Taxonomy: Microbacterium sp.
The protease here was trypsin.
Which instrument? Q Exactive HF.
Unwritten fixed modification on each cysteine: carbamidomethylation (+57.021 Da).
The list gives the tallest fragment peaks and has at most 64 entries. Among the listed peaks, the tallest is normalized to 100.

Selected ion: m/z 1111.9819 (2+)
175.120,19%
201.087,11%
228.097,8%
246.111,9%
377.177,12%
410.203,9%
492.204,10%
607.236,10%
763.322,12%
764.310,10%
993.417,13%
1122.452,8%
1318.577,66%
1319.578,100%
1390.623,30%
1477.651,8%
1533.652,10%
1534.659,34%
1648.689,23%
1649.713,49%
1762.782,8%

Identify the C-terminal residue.
R, that is, arginine.

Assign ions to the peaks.
y1 +R: 175.120
y3 +SD: 377.177
y4 +D: 492.204
y5 +D: 607.236
y7 +GV: 763.322
y9 +TE: 993.417
y10 +E: 1122.452
y12 +PV: 1318.577
y15 +GSA: 1533.652
y16 +D: 1648.689
b3 +SSA: 246.111
b3-H2O: 228.097
int. AE: 201.087
y12 13C: 1319.578

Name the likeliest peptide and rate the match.
SSAESIDGSAPVETEGVDDSDR
Certainty: confident, 99%
Not ruled out: none close

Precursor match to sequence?
Error in ppm: +1.5 (calculated m/z 1111.9802).

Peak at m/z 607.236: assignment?
The signal at m/z 607.236 corresponds to y5, namely the last 5 residues (DDSDR), charge 1+.